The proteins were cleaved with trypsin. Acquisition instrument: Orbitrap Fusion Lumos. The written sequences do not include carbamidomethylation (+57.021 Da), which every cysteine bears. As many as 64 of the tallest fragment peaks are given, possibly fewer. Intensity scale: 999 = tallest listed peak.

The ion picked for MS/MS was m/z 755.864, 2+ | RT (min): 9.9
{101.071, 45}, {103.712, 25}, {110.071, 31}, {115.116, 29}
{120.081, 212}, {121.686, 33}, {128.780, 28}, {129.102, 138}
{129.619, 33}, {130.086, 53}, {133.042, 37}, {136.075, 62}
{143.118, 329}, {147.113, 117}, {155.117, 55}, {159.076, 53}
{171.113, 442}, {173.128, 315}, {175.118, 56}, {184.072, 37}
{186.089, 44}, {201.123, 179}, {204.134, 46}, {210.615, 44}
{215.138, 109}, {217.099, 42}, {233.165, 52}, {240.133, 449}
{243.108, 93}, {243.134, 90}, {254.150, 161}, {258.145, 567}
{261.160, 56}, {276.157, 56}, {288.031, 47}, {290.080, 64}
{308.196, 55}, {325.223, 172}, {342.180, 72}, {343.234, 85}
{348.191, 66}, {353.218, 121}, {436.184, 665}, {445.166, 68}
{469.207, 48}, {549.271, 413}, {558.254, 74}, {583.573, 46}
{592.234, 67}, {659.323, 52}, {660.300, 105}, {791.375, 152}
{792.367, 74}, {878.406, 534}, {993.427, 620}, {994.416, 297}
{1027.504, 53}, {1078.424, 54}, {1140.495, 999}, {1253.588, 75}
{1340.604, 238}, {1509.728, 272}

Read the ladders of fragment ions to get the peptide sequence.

From precursor m/z 755.864 and charge 2+, the neutral mass comes to 1509.713 Da.

The y ions, taken from the C-terminus, build up from water plus a proton (19.018):
y1 147.113: +128.095 = K
y2 276.157: +129.044 = E
y3 436.184: +160.027 = C(+57.02)
y4 549.271: +113.087 = L/I
y6 791.375: +242.104 = a gap that could be N + Q
y7 878.406: +87.031 = S
y8 993.427: +115.021 = D
y9 1140.495: +147.068 = F
y10 1253.588: +113.093 = L/I
y11 1340.604: +87.016 = S
From the last y ion to the intact peptide (MH+): 170.12 = a gap that could be A + V, or G + L/I

Starting from a proton (1.007), the b series reads from the N-terminus:
b2 171.113: +170.106 = a gap that could be A + V, or G + L/I
b3 258.145: +87.032 = S

Result: [170.106]SLFDS[242.104]LCEK, incomplete where a mass is shown. Any L could be I.

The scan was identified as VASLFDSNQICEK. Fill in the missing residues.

VA accounts for the 170.106 gap (calc. 170.106).
NQ accounts for the 242.104 gap (calc. 242.102).
Peptide mass: 1509.713 Da (calculated).

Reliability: 99%
What each peak is: 147.113: y1+ | 276.157: y2+ | 436.184: y3+ | 549.271: y4+ | 791.375: y6+ | 878.406: y7+ | 993.427: y8+ | 1140.495: y9+ | 1253.588: y10+ | 1340.604: y11+ | 171.113: b2+ | 258.145: b3+ | 129.102: y1-H2O+ | 130.086: y1-NH3+ | 659.323: y5-H2O+ | 660.300: y5-NH3+ | 240.133: b3-H2O+ | 353.218: b4-H2O+ | 143.118: a2+ | 159.076: int. AS | 173.128: int. SL-CO | 201.123: int. SL | 233.165: int. LF-CO | 243.108: int. NQ | 261.160: int. LF | 290.080: int. CE | 348.191: int. SLF | 445.166: int. DSNQ | 101.071: Imm-Q | 120.081: Imm-F | 133.042: Imm-C(cam)